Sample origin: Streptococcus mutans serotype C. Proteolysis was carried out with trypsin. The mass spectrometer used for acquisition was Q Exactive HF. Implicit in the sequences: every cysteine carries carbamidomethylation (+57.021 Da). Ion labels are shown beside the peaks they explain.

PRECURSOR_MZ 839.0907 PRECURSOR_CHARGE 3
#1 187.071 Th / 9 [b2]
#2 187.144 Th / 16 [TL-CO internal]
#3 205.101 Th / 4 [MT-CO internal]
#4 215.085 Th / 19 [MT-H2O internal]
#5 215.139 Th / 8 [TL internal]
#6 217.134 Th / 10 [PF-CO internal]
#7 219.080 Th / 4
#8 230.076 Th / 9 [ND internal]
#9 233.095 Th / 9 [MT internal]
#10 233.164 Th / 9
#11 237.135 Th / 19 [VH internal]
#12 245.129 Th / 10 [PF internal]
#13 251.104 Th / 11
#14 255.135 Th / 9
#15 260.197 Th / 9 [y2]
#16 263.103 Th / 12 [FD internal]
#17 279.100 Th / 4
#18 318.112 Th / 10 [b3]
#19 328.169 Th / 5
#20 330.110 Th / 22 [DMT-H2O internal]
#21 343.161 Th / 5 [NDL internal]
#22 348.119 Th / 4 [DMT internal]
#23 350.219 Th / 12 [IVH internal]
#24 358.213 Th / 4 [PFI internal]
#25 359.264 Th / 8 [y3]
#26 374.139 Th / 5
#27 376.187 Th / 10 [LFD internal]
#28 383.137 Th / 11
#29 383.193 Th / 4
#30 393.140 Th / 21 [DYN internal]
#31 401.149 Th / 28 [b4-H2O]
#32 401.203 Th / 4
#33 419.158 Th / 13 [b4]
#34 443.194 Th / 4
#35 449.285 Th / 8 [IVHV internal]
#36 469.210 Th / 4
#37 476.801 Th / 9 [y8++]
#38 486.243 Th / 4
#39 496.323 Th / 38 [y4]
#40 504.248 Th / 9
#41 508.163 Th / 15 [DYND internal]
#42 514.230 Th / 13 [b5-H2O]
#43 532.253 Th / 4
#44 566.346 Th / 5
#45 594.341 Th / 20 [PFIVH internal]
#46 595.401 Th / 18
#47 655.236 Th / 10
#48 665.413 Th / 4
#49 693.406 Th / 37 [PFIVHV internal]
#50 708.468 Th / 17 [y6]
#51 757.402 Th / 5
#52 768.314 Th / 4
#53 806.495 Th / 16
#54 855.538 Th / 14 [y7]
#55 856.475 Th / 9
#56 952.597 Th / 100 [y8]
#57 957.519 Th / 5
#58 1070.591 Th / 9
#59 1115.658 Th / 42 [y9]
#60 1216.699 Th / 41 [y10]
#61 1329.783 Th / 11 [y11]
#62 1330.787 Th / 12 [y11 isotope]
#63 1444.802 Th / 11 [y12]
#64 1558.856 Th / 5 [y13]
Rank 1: ADMTLFDYNDLTYPFIVHVIK, probability 0.99
Modified residues: none | Chemical formula: C119H175N25O33S | Precursor mass error: -0.1 ppm | Matched intensity: 79% | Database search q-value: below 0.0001 | From protein: Peptide cleavage/export ABC transporter (IGS65_006450, A0AAX1K0V4) | Protein positions: 114-134 | Organism: Streptococcus mutans | Residues whose order the peaks leave open: A1-D2, L5-Y8, I16-V17, I20-K21